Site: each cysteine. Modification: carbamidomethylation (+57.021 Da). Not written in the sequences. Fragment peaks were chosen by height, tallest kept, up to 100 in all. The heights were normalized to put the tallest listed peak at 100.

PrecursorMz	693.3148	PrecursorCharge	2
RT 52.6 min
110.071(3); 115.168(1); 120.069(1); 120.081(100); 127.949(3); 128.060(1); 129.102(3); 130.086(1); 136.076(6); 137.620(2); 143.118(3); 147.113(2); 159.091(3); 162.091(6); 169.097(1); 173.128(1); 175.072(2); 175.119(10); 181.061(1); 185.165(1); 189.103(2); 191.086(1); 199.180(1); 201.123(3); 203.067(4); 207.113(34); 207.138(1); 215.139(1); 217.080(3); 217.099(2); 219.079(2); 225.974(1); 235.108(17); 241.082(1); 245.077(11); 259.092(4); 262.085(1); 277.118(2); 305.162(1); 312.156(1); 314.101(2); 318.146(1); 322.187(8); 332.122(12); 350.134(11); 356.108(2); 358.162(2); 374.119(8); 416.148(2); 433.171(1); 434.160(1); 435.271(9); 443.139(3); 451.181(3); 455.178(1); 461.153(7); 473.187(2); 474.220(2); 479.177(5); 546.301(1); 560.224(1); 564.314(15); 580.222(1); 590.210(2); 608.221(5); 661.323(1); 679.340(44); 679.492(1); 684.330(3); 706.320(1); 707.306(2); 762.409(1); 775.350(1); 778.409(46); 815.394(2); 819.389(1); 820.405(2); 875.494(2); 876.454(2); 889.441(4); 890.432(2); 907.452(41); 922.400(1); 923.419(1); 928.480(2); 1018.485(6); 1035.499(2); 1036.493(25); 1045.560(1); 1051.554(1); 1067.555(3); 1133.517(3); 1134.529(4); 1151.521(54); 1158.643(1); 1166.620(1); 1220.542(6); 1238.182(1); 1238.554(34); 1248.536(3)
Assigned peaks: y1 175.119, y2 322.187, y3 435.271, y4 564.314, y5 679.340, y6 778.409, y7 907.452, y8 1036.493, y9 1151.521, y10 1238.554, b2 235.108, b3 350.134, b4 479.177, b5 608.221, y2-NH3 305.162, y4-H2O 546.301, y7-H2O 889.441, y7-NH3 890.432, y8-H2O 1018.485, y9-H2O 1133.517, y10-H2O 1220.542, b2-H2O 217.099, b3-H2O 332.122, b5-H2O 590.210, a2 207.113, a4 451.181, a5 580.222, SD-CO internal 175.072, SD internal 203.067, DE-CO internal 217.080, EE-H2O internal 241.082, DE internal 245.077, EE internal 259.092, DEE-H2O internal 356.108, EEV internal 358.162, DEE internal 374.119, SDEE internal 461.153, DEEV internal 473.187, immonium F 120.081
Assignment: FSDEEVDELFR, almost certain
Mods: none
Formula: C61H88N14O23
Precursor error: +0.3 ppm
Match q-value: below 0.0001
Measured neutral mass: 1384.615 Da
Order not fixed by the main ion series: none

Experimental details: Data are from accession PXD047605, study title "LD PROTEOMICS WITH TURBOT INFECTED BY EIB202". The sample was taken from Scophthalmus maximus. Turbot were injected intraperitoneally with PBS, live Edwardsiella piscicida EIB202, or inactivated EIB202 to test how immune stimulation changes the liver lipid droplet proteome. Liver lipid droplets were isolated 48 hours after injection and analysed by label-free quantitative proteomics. Sample conditions: material: liver lipid droplets; time: 48 hours post-injection; treatment: PBS injection (control). Digest: trypsin. Acquisition details: instrument Q Exactive HF, fragmentation HCD.